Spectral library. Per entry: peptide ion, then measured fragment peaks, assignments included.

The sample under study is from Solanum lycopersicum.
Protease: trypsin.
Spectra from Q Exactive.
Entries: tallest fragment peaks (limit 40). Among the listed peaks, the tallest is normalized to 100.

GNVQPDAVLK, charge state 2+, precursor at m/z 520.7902
[172.072,100] <b2>; [642.382,94] <y6>; [284.124,42] <internal-PDA>; [226.119,42] <internal-QP>; [383.193,36] <internal-PDAV>; [271.140,36] <b3>;
[753.418,34] <y7-NH3>; [355.198,23]; [260.197,22] <y2>; [430.302,20] <y4>; [127.050,19]; [228.134,18] <internal-VQ>;
[299.062,17]; [129.102,16] <y1-H2O>; [155.045,16] <b2-NH3>; [395.157,16]; [752.427,15] <y7-H2O>; [147.113,14] <y1>;
[110.072,12]; [243.146,11] <a3>; [468.281,11]; [254.113,11] <b3-NH3>; [496.276,10] <internal-PDAVL>; [117.102,9];
[167.056,9]; [136.076,9]; [130.086,8] <y1-NH3>; [169.097,8]; [494.224,8]; [376.718,8] <y7-H2O++>;
[213.087,8] <internal-PD>; [301.060,8]; [466.230,7]; [545.329,7] <y5>; [324.119,6]; [359.266,6] <y3>;
[770.442,6] <y7>; [367.162,6]; [869.509,5] <y8>; [186.124,5]
Posterior probability: 99%

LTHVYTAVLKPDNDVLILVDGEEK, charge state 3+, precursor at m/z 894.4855
[129.102,100] <y1-H2O>; [352.199,80] <b3>; [1555.777,71] <y14>; [110.072,48] <imm. H>; [120.081,44]; [885.482,36] <b8>;
[1015.567,34] <y9>; [902.481,33] <y8>; [789.400,33] <y7>; [334.187,32] <b3-H2O>; [462.220,32] <y4>; [136.076,28] <imm. Y>;
[676.316,28] <y6>; [451.266,27] <b4>; [1116.094,26] <y20++>; [435.229,21]; [577.241,16] <y5>; [1114.653,15];
[442.160,15] <internal-PDND>; [237.134,15] <internal-HV>; [276.155,14] <y2>; [242.187,13] <internal-LK>; [541.227,13] <internal-PDNDV>; [998.576,13] <b9>;
[147.112,13] <y1>; [1201.549,12]; [842.445,12] <y15++>; [786.410,11] <b7>; [1166.124,11]; [258.145,11] <y2-H2O>;
[1034.499,10]; [778.397,10] <y14++>; [999.564,10]; [1198.540,9]; [209.140,9] <internal-HV-CO>; [614.331,9] <b5>;
[263.101,8]; [423.274,8] <a4>; [715.373,8] <b6>; [637.289,8]
Posterior probability: 99%

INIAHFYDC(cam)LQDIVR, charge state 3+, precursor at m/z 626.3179
[120.081,100] <imm. F>; [630.354,91] <y5>; [502.298,51] <y4>; [175.119,49] <y1>; [1328.643,49] <y10>; [191.118,45];
[110.071,45] <imm. H>; [990.551,43]; [387.273,38] <y3>; [228.135,37] <b2>; [1181.567,36] <y9>; [743.444,34] <y6>;
[219.113,33]; [834.453,33]; [200.140,32] <a2>; [233.165,29]; [136.076,29] <imm. Y>; [974.476,28] <b8>;
[133.042,23] <imm. C(cam)>; [322.188,17] <internal-IAH>; [209.104,16] <internal-AH>; [1018.502,15] <y8>; [1329.621,14]; [274.186,14] <y2>;
[903.482,13] <y7>; [147.113,13]; [1134.505,13] <b9>; [613.334,12] <y5-NH3>; [696.381,12] <b6>; [116.017,12];
[1043.502,11]; [285.135,10] <internal-HF>; [549.316,10] <b5>; [290.150,10]; [257.162,9] <y2-NH3>; [211.110,8] <b2-NH3>;
[319.187,8]; [110.290,8]; [201.124,8]; [146.767,7]
Posterior probability: 99%